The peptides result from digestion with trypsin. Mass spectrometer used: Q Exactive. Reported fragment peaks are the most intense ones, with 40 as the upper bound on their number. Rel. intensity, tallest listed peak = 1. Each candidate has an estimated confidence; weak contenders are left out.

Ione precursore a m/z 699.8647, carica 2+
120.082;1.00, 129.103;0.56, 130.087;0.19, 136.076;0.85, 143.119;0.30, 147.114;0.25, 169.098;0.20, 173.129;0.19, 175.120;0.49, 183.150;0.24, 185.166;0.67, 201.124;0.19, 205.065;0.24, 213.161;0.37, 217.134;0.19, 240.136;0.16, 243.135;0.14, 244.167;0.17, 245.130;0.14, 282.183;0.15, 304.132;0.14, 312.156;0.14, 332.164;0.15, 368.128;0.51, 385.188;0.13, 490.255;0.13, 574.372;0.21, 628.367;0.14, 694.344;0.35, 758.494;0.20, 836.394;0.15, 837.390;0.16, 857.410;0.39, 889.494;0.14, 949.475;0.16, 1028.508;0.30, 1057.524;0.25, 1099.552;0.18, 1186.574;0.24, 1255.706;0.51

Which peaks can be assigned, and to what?
imm F 120.082, y1-H2O 129.103, y1-NH3 130.087, imm Y 136.076, y1 147.114, int. SL-CO 173.129, a2 185.166, int. SL 201.124, b2 213.161, int. LE 243.135, y4 490.255, y6 694.344, y7 857.410, y9 1057.524, y10 1186.574

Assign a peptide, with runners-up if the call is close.
VLESLYGFDVEK
Confidence in the match: confident, 99%

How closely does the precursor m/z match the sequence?
Theoretical m/z 699.8612; mass error +5.0 ppm.

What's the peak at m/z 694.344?
The peak at m/z 694.344 is the ion y6, which here means the last 6 residues (GFDVEK), charge 1+.

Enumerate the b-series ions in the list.
b2.